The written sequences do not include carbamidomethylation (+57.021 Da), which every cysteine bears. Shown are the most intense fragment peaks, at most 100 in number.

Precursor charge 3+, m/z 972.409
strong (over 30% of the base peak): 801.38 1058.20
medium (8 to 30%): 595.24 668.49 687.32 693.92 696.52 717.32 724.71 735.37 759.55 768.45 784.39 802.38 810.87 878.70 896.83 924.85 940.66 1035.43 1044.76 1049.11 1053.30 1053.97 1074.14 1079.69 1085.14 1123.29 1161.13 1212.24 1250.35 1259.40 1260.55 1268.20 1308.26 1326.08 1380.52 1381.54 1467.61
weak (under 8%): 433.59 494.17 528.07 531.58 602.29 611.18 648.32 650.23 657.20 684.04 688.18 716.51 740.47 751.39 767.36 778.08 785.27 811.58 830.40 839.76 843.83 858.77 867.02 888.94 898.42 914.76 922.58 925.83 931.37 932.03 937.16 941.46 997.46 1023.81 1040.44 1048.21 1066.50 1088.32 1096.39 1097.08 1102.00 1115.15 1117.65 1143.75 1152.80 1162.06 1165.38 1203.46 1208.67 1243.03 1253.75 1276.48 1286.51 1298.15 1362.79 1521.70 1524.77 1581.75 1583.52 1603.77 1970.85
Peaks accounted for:
  494.17 y4
  595.24 y5
  1380.52 y13
  1467.61 y14
  1581.75 y16
  1058.20 y21^2
  687.32 b5
  801.38 b6
  898.42 b7
  696.52 b12^2
  724.71 b13^2
  768.45 b14^2
  896.83 b16^2
  940.66 b17^2
  1053.30 b20^2
  1096.39 b21^2
  1161.13 b22^2
  1268.20 b24^2
  784.39 b6-NH3
  759.55 b14-H2O^2
  688.18 b5 isotope
  785.27 b6-NH3 isotope
  802.38 b6 isotope
  1381.54 y13 isotope
ID: QRQCNNPPPQNGGSPCSGPASETLDCS (99%)
Modified residues: only the fixed ones
Molecular formula: C113H179N39O46S3
Monoisotopic mass: 2914.2029 Da
Matched intensity: 44%
Bond coverage: 14 of 26
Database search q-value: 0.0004
From protein: Complement component C8 beta chain (C8B, P07358)
Protein's organism: Homo sapiens
Precursor neutral mass: 2914.205 Da
Stretches of unproven order: Q1-N5, P8-N11, P15-C16, G18-A20, D25-S27

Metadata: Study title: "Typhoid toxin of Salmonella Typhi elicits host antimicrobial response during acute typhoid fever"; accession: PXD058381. Sample: Homo sapiens. Recorded for this sample: material: blood plasma, immunodepleted of 14 abundant proteins. Digestion enzyme: trypsin. MS instrument: LTQ Orbitrap Elite | fragmentation: CID. Fragments were measured at unit resolution, so match them within 0.5 m/z.